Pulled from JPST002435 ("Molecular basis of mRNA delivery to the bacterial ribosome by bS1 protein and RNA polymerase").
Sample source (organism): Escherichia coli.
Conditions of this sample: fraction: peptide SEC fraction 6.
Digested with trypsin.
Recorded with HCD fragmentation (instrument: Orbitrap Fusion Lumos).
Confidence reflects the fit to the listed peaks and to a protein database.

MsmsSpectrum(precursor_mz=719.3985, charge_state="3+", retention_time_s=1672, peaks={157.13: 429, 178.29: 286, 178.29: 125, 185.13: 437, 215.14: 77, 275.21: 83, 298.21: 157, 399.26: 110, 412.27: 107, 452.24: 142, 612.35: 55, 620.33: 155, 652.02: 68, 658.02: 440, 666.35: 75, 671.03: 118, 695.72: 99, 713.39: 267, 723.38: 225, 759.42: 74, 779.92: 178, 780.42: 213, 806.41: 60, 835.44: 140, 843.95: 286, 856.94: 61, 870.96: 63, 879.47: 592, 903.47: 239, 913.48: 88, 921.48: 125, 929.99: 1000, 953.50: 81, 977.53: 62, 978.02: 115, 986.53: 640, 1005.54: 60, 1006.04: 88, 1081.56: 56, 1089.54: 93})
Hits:
#1 ALLTAQINHLQGHFAEHKK, secure
PTMs: none
Theoretical neutral mass: 2155.1651 Da
Precursor mass error: +4.0 ppm
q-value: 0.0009
Protein: Small ribosomal subunit protein uS15 (rpsO, Q8X9M2)
Species: Escherichia coli
Measured neutral mass: 2155.174 Da
Peak identities: {"a2": 157.13, "b2": 185.13, "int. LT": 215.14, "y2": 275.21, "b3": 298.21, "b4": 399.26, "y3": 412.27, "y5": 612.35, "y16^3+": 620.33, "y17^3+": 658.02, "y11^2+": 666.35, "y18^3+": 695.72, "parent-18^3+": 713.39, "y12^2+": 723.38, "y6": 759.42, "y13^2+": 779.92, "y13^2+ isotope": 780.42, "y14-17^2+": 835.44, "y14^2+": 843.95, "y15-17^2+": 870.96, "y15^2+": 879.47, "y16-17^2+": 921.48, "y16^2+": 929.99, "y8": 953.50, "y17-18^2+": 977.53, "y17-17^2+": 978.02, "y17^2+": 986.53, "b18^2+": 1005.54, "b18^2+ isotope": 1006.04, "y9": 1081.56}